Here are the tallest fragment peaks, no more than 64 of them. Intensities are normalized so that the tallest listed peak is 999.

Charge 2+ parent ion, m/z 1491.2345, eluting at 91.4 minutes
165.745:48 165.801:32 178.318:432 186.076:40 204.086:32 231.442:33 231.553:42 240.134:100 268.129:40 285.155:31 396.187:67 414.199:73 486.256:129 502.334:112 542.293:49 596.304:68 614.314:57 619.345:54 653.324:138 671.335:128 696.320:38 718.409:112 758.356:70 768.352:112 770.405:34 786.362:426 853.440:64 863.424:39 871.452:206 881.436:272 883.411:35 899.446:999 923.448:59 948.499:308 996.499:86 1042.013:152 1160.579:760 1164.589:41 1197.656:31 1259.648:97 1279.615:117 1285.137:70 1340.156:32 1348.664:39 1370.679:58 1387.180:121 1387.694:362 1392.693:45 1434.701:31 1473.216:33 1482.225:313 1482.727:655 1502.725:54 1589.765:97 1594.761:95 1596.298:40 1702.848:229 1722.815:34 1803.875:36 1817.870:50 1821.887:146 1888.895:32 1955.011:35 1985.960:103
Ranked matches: {"EGVQKEDIPPADLSDQVPDTESETRIL": "99%"}
Modifications: none
Formula: C126H205N33O50
Explained intensity: 80%
Bonds covered: 17 of 26
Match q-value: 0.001
Protein: Complement C3 (C3, P01024)
Protein's organism: Homo sapiens
Termini: one end was not made by the enzyme
Interpreted peaks: 899.446: b8+, 1160.579: y10+, 1482.727: parent-NH3++, 786.362: b7+, 1387.694: y12+, 1482.225: parent-H2O++, 948.499: y8+, 881.436: b8-H2O+, 1702.848: y15+, 871.452: a8+, 1042.013: y19++, 1821.887: b17+, 653.324: b6-H2O+, 486.256: internal KEDI, 671.335: b6+, 1279.615: b12+, 718.409: y6+, 502.334: y4+, 768.352: b7-H2O+, 1985.960: y18+, 1589.765: y14+, 1259.648: y11+, 1594.761: b15+, 996.499: b9+, 414.199: b4+, 396.187: b4-H2O+, 1370.679: y12-NH3+, 1502.725: y13+, 1817.870: y16+, 542.293: b5+, 1392.693: b13+, 1164.589: b11+, 268.129: b3-H2O+, 1348.664: y24++, 1803.875: b17-H2O+, 1722.815: b16+, 1340.156: y24-NH3++, 285.155: internal GVQ

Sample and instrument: Organism of origin: Homo sapiens. The sample: method: Orbitrap Fusion Lumos, chymotrypsin digest, EThcD. Cleaved with chymotrypsin. Fragmentation type: HCD.